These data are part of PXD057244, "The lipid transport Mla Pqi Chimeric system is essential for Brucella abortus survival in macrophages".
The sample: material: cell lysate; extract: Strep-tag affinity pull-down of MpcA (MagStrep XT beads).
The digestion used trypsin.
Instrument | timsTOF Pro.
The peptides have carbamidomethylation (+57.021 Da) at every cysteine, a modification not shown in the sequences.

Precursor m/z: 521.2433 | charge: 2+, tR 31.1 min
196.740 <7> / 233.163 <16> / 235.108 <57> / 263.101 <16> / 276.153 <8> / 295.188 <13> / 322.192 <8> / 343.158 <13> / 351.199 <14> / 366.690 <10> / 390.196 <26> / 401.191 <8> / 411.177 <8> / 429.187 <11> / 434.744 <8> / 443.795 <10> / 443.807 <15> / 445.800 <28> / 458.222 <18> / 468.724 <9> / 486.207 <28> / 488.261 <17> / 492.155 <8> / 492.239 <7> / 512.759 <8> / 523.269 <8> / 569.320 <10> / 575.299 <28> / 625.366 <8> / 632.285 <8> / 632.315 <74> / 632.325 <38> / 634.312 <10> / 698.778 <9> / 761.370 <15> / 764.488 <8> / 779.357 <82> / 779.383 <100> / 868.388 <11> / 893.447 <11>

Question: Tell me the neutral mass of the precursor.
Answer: The neutral mass is 1040.472 Da, from (m/z − 1.00728) × 2.

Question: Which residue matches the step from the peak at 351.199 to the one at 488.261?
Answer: A difference of 137.062 is observed; it matches histidine (H), residue mass 137.059.

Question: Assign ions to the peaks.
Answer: 235.108 (a2) | 263.101 (b2) | 351.199 (y3) | 390.196 (y7++) | 429.187 (internal FGSH) | 488.261 (y4) | 575.299 (y5) | 632.315 (y6) | 761.370 (y7-H2O) | 779.383 (y7)

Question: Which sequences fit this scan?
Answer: DFFGSHGFK (almost certain)

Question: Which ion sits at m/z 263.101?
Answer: At m/z 263.101: b2, corresponding to the first 2 residues (DF), charge 1+.

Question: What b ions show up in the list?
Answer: b2.

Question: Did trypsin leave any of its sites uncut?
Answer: None were missed.